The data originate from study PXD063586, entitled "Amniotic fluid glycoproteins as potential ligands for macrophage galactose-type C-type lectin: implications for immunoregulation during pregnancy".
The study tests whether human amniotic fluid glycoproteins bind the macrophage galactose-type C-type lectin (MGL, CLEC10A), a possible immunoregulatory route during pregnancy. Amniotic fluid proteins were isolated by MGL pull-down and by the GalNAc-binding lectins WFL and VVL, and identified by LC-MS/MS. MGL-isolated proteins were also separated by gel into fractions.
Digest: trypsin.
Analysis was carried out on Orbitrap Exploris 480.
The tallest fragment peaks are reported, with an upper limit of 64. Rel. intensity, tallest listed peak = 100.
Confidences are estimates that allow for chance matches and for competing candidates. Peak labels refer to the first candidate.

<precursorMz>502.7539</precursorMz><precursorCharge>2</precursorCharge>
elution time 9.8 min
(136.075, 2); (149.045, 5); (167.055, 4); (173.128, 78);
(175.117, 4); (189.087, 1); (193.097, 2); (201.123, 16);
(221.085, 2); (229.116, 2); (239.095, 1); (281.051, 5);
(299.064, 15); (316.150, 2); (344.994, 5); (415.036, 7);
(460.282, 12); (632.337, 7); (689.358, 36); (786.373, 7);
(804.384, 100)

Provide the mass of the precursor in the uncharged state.
The calculation (m/z − 1.00728) × 2 returns 1003.493 Da.

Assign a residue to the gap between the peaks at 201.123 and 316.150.
It works out to 115.027, which fits aspartate (D) (residue mass 115.027).

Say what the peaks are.
m/z 175.117: y1 +R
m/z 632.337: y6
m/z 689.358: y7 +G
m/z 804.384: y8 +D
m/z 201.123: b2 +SL
m/z 316.150: b3 +D
m/z 786.373: y8-H2O
m/z 173.128: a2
m/z 229.116: int(LD)

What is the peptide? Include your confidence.
SLDGGDTAIR
Posterior probability: 0.99
Alternative assignments: none

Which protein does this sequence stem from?
Mucin-5B (MUC5B, Q9HC84), residues 484 to 493.